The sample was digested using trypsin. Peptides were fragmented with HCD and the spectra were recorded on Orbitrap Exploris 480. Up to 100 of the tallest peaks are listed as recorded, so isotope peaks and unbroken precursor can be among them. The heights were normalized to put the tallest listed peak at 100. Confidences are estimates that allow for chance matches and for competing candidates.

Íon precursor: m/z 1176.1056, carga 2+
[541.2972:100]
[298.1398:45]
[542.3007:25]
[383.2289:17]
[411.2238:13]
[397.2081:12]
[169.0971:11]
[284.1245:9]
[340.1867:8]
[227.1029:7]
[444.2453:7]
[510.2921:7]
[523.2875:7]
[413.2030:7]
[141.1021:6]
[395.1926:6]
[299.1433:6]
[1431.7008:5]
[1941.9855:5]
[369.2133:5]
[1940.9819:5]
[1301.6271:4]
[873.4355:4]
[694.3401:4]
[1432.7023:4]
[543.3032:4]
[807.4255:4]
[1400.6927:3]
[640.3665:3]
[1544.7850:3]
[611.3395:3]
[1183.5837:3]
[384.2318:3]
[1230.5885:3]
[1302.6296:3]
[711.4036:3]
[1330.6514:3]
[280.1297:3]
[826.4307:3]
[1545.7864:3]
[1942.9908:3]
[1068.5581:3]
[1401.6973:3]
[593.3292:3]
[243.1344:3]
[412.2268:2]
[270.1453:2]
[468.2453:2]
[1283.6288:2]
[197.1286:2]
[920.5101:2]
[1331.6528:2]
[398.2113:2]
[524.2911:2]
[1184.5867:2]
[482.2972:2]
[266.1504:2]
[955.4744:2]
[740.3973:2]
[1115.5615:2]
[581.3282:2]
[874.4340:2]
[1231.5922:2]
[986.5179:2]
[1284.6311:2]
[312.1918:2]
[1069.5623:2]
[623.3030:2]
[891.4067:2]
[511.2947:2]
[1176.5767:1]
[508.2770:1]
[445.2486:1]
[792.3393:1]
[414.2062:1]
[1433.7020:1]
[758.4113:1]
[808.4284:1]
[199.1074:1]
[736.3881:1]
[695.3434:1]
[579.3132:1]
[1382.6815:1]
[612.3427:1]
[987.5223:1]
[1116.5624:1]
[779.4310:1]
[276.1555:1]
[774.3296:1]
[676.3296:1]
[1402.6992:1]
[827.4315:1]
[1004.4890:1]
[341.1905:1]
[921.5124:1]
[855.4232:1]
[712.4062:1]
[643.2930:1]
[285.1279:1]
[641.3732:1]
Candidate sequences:
- APEIPADIITFDLEDAVPPAEK: confident
Modifications: none | Monoisotopic mass: 2350.1944 Da | Mass error: +1.0 ppm | Matched intensity: 85% | Bonds covered: 18 of 21 | Observed mass: 2350.197 Da
Fragment assignments:
* 141.1021 = a2+
* 169.0971 = b2+
* 197.1286 = internal-VP
* 199.1074 = internal-PE-CO
* 227.1029 = internal-PE
* 243.1344 = internal-EI
* 266.1504 = internal-PPA
* 270.1453 = a3+
* 276.1555 = y2+
* 280.1297 = b3-H2O+
* 284.1245 = internal-PAD
* 285.1279 = internal-PAD isotope
* 298.1398 = b3+
* 299.1433 = b3+ isotope
* 340.1867 = internal-PEI
* 341.1905 = internal-PEI isotope
* 383.2289 = a4+
* 384.2318 = a4+ isotope
* 395.1926 = internal-PPAE
* 397.2081 = internal-IPAD
* 398.2113 = internal-IPAD isotope
* 411.2238 = b4+
* 412.2268 = b4+ isotope
* 444.2453 = y4+
* 445.2486 = y4+ isotope
* 508.2770 = b5+
* 510.2921 = internal-PADII
* 511.2947 = internal-PADII isotope
* 523.2875 = y5-H2O+
* 524.2911 = y5-H2O+ isotope
* 541.2972 = y5+
* 542.3007 = y5+ isotope
* 543.3032 = y5+ 2nd isotope
* 579.3132 = b6+
* 611.3395 = internal-PADIIT
* 612.3427 = internal-PADIIT isotope
* 623.3030 = internal-PEIPAD
* 640.3665 = y6+
* 641.3732 = y6+ isotope
* 676.3296 = b7-H2O+
* 694.3401 = b7+
* 695.3434 = b7+ isotope
* 711.4036 = y7+
* 712.4062 = y7+ isotope
* 779.4310 = a8+
* 807.4255 = b8+
* 808.4284 = b8+ isotope
* 826.4307 = y8+
* 827.4315 = y8+ isotope
* 920.5101 = b9+
* 921.5124 = b9+ isotope
* 955.4744 = y9+
* 1068.5581 = y10+
* 1069.5623 = y10+ isotope
* 1183.5837 = y11+
* 1184.5867 = y11+ isotope
* 1330.6514 = y12+
* 1331.6528 = y12+ isotope
* 1431.7008 = y13+
* 1432.7023 = y13+ isotope
* 1433.7020 = y13+ 2nd isotope
* 1544.7850 = y14+
* 1545.7864 = y14+ isotope
* 1940.9819 = y18+
* 1941.9855 = y18+ isotope
* 1942.9908 = y18+ 2nd isotope